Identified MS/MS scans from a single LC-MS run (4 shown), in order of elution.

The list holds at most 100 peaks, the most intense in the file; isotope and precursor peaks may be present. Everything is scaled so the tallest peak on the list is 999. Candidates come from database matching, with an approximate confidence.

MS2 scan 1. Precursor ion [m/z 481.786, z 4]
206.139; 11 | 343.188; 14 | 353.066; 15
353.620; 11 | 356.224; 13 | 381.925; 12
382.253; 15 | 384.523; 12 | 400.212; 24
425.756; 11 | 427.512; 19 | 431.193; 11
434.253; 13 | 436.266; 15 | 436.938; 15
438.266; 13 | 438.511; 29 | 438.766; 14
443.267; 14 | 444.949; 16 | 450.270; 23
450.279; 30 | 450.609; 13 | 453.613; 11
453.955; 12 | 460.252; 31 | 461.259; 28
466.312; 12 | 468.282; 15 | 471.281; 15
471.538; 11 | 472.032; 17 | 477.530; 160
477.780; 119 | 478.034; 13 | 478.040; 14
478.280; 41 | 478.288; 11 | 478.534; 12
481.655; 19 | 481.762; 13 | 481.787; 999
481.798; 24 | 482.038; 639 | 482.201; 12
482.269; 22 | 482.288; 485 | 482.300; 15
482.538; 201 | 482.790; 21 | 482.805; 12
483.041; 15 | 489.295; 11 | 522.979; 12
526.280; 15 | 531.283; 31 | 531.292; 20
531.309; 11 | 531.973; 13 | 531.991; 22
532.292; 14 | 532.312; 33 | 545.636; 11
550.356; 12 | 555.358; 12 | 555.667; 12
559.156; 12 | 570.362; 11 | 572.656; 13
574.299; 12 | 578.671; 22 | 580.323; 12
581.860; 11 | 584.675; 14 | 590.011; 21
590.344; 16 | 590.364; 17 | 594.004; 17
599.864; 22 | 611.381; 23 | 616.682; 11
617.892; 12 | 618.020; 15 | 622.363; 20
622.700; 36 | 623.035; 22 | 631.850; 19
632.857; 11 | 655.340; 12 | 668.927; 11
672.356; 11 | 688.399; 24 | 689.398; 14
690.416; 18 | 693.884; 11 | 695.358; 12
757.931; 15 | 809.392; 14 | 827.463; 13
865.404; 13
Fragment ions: 460.25 is y4 | 531.29 is y5 +A | 865.40 is y8 +GNY | 631.85 is y11(2+) +LRK | 688.40 is y12(2+) +L | 590.01 is y15(3+) +VHR | 466.31 is b7(2+) | 531.97 is b13(3+) | 757.93 is y13-NH3(2+) | 532.31 is b4-NH3 | 550.36 is b9-NH3(2+) | 477.53 is parent-NH3(4+) | 481.79 is parent(4+) | 477.78 is parent-NH3(4+)+i | 478.03 is parent-NH3(4+)+2i | 478.29 is parent-NH3(4+)+3i | 482.04 is parent(4+)+i | 482.29 is parent(4+)+2i | 482.54 is parent(4+)+3i | 590.34 is y15(3+)+i
Best candidate: RVHRLLRKGNYAERVG
Chance of being right: 99%
PTMs: none; Neutral mass: 1923.115 Da

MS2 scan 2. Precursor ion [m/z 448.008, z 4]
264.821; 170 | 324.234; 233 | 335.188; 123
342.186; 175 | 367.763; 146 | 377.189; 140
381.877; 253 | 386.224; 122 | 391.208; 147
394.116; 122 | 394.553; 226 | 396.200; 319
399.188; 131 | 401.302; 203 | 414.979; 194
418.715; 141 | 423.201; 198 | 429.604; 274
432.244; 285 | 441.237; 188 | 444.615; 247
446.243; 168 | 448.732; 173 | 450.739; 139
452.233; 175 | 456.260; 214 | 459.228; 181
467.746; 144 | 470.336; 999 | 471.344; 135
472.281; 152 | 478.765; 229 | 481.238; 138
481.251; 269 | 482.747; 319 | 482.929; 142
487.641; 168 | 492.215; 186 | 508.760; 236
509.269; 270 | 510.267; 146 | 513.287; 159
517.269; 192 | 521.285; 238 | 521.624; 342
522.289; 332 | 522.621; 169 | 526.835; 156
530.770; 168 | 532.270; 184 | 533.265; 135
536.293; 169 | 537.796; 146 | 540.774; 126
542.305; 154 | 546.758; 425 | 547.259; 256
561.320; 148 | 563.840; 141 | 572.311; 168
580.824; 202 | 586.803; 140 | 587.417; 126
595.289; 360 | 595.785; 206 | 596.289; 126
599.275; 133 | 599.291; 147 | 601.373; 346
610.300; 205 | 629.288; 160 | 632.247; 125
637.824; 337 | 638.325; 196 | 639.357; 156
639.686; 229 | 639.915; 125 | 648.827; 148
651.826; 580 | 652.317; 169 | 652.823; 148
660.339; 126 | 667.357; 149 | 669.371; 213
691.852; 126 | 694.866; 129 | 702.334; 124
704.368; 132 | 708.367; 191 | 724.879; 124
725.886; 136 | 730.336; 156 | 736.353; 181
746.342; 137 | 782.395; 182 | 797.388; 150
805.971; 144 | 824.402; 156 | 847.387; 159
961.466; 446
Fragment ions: 470.34 is y4 | 601.37 is y5 +M | 478.77 is y8(2+) +FAH | 536.29 is y9(2+) +D | 446.24 is y11(3+) +HK | 521.29 is y13(3+) +PQ | 660.34 is b11(2+) | 651.83 is b11-NH3(2+) | 521.62 is y13(3+)+i
Best candidate: KVPQHKDFAHMPLLK
Chance of being right: 90%
PTMs: none; Source protein: Sterol 26-hydroxylase, mitochondrial (Cyp27a1, Q9DBG1); Neutral mass: 1788.003 Da

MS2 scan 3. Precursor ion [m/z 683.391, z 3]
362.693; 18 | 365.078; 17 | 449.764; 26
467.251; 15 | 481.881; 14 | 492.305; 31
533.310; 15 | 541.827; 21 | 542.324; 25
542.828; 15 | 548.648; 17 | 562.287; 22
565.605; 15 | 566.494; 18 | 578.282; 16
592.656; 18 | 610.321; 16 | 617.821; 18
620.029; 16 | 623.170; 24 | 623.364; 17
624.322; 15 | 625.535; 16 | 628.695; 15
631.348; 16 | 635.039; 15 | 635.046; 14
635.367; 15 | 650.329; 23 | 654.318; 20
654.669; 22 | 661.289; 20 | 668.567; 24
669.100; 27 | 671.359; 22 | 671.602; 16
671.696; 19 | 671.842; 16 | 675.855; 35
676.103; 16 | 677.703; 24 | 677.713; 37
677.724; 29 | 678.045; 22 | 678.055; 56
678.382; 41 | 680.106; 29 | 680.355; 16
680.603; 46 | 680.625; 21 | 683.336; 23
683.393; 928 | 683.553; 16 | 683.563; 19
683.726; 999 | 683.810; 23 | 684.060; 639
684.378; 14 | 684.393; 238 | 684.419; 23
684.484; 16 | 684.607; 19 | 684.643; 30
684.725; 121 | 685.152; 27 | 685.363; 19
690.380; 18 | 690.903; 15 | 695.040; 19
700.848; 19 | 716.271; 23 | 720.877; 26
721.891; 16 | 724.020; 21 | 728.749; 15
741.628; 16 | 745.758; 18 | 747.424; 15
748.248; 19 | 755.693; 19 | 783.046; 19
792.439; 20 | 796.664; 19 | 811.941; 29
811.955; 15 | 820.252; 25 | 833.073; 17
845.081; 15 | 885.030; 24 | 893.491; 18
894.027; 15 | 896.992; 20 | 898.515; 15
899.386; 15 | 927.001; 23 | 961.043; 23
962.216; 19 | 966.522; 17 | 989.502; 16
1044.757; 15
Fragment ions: 562.29 is y5 | 690.38 is y6 +K | 966.52 is y8 +YL | 898.52 is b8 | 449.76 is b8(2+) | 541.83 is b10(2+) +IA | 894.03 is b16(2+) | 623.36 is y11-H2O(2+) | 533.31 is b10-NH3(2+) | 885.03 is b16-H2O(2+) | 677.71 is parent-NH3(3+) | 683.39 is parent(3+) | 542.32 is b10(2+)+i | 542.83 is b10(2+)+2i | 678.05 is parent-NH3(3+)+i | 678.38 is parent-NH3(3+)+2i | 683.73 is parent(3+)+i | 684.06 is parent(3+)+2i | 684.39 is parent(3+)+3i
Best candidate: KKGERADLIAYLKKATNE
Chance of being right: 90%
PTMs: none; Source protein: Cytochrome c, somatic (Cycs, P62897); Neutral mass: 2047.151 Da

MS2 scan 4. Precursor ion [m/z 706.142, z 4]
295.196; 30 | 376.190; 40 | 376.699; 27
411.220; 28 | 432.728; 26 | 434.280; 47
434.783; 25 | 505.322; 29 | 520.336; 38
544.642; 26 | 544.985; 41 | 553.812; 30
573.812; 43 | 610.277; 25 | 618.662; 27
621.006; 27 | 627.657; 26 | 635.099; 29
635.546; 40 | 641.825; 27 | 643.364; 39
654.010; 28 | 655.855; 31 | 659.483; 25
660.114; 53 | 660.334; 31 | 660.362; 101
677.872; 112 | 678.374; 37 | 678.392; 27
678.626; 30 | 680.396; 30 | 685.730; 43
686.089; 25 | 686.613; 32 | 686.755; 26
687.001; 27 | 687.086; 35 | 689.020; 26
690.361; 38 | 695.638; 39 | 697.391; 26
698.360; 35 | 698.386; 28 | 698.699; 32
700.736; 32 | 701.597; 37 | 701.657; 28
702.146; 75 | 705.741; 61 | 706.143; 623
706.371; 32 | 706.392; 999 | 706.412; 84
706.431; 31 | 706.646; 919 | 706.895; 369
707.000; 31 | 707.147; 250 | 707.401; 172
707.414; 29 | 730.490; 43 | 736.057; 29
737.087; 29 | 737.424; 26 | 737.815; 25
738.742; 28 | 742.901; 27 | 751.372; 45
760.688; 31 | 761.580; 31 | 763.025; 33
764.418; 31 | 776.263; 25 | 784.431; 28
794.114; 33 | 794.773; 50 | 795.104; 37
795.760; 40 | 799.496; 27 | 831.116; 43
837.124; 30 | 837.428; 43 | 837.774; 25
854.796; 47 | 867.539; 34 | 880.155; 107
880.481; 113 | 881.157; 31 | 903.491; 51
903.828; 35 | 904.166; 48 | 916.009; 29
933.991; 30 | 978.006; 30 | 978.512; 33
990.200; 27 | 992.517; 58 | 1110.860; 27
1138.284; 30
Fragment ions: 730.49 is y6 | 867.54 is y7 +H | 434.28 is y7(2+) | 794.11 is y20(3+) | 837.12 is y21(3+) +E | 660.11 is y22(4+) +K | 903.49 is y23(3+) +A | 677.87 is y23(4+) | 751.37 is b7 | 376.19 is b7(2+) | 432.73 is b8(2+) +L | 992.52 is b9 +Q | 978.01 is b17(2+) | 854.80 is b22(3+) | 678.39 is y11-NH3(2+) | 742.90 is y12-NH3(2+) | 933.99 is b16-NH3(2+) | 706.14 is parent(4+) | 434.78 is y7(2+)+i | 660.36 is y22(4+)+i | 706.39 is parent(4+)+i | 706.65 is parent(4+)+2i | 706.90 is parent(4+)+3i | 903.83 is y23(3+)+i | 904.17 is y23(3+)+2i | 978.51 is b17(2+)+i
Best candidate: LAKEGDHLQISKEWFTAHIIPFLK
Chance of being right: 90%
PTMs: none; Source protein: Palmitoyl-protein thioesterase 1 (Ppt1, O88531); Neutral mass: 2820.539 Da

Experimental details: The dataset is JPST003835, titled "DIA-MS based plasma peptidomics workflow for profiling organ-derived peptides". Biological source: Mus musculus. Sample conditions: material: liver; extract: endogenous peptide extract. Digestion protocol: none (no protease). Acquired on timsTOF HT.